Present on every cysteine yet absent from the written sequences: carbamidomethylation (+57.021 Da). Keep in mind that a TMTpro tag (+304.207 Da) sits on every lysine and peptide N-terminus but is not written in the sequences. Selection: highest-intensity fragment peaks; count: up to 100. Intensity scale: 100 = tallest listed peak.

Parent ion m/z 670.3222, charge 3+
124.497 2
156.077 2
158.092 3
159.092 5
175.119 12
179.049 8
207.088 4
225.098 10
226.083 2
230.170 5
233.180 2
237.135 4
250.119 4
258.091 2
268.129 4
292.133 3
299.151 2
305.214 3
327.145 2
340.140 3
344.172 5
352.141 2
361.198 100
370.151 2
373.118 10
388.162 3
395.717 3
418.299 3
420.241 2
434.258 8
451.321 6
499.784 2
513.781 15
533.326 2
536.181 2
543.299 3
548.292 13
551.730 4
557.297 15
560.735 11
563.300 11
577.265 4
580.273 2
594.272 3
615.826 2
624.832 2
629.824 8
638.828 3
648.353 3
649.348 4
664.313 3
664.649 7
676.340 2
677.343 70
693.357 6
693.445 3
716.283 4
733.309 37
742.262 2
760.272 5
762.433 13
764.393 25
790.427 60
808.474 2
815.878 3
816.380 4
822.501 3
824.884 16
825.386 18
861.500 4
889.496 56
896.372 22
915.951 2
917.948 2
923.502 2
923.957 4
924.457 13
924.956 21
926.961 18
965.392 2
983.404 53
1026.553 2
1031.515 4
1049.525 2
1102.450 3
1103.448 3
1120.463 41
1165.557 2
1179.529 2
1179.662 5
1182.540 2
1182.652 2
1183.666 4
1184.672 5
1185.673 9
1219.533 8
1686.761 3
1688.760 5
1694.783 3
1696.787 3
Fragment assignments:
175.119 → y(1)
361.198 → y(2)
733.309 → y(5)
896.372 → y(6)
983.404 → y(7)
1120.463 → y(8)
560.735 → y(8)(2+)
1219.533 → y(9)
434.258 → b(1)
563.300 → b(2)
677.343 → b(3)
790.427 → b(4)
889.496 → b(5)
1026.553 → b(6)
513.781 → b(6)(2+)
557.297 → b(7)(2+)
638.828 → b(8)(2+)
824.884 → b(11)(2+)
158.092 → y(1)-NH3
344.172 → y(2)-NH3
716.283 → y(5)-NH3
965.392 → y(7)-H2O
1102.450 → y(8)-H2O
551.730 → y(8)-H2O(2+)
548.292 → b(7)-H2O(2+)
629.824 → b(8)-H2O(2+)
815.878 → b(11)-H2O(2+)
649.348 → a(3)
762.433 → a(4)
861.500 → a(5)
664.313 → precursor-H2O(3+)
664.649 → precursor-NH3(3+)
207.088 → internal-HS-H2O
225.098 → internal-HS
237.135 → internal-VH
258.091 → internal-PC
370.151 → internal-HSY-H2O
373.118 → internal-PCD
388.162 → internal-HSY
536.181 → internal-YPCD
159.092 → imm W
305.214 → whole tag
816.380 → b(11)-H2O(2+)+i
825.386 → b(11)(2+)+i
1103.448 → y(8)-H2O+i
Likeliest peptide: EENIVHSYPCDWR (very strong)
Mods: only the fixed ones | Theoretical neutral mass: 2007.9434 Da | Error: +0.7 ppm | Matched intensity: 74% | Bond coverage: 10 of 12 | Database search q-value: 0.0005 | Source protein: Isoleucine--tRNA ligase, mitochondrial (Iars2, Q8BIJ6) | Protein positions: 456-468 | Neutral mass: 2007.945 Da | Order not fixed by the main ion series: P9-D11

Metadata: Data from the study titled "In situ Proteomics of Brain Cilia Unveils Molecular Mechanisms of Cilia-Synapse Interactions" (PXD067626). The sample is from Mus musculus. The sample: extract: streptavidin-enriched biotinylated proteins; fraction: fraction 4. Cleaved with trypsin. Which fragmentation method? HCD.